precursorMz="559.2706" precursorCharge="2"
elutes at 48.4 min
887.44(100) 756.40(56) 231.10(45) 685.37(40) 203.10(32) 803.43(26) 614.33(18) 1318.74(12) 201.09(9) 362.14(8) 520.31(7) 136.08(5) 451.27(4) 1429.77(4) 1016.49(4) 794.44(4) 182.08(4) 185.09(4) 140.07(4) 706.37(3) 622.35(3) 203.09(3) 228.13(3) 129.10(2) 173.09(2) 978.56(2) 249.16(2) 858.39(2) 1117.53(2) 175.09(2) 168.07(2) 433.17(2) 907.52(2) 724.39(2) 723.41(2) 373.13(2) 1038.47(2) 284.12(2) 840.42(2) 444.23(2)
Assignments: y7 = 887.44, y6 = 756.40, b2 = 231.10, y5 = 685.37, a2 = 203.10, y4 = 614.33, b3 = 362.14, Imm-Y = 136.08, y3 = 451.27, y8 = 1016.49, y1 = 182.08, internal MA = 203.09, precursor = 1117.53, internal MA-CO = 175.09, b4 = 433.17, y7^2 = 444.23
Best hit: TEMAAYRLY - 0.99
Mods: none; Chemical formula: C50H76N12O15S; Theoretical neutral mass: 1116.5274 Da; Bond coverage: 7 of 8; Taxon: Homo sapiens

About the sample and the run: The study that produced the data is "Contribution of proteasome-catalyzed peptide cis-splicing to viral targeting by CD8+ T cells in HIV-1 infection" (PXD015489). The material is from Homo sapiens. The study asks whether proteasome-catalyzed peptide cis-splicing generates HLA class I-bound HIV-1 epitopes on infected cells. HLA-I peptides were immunoprecipitated from HIV-1-infected and uninfected human cell lines (C8166 T cells and CD4.221 single HLA allele transfectants) and sequenced de novo by LC-MS/MS to find spliced viral peptides. Sample conditions: strain: C8166; material: T cell line cells; treatment: HIV-1 IIIB infection; extract: HLA class I-bound peptides (W6/32 immunoprecipitation). No protease was added before measurement. MS/MS acquired on Orbitrap Fusion Lumos.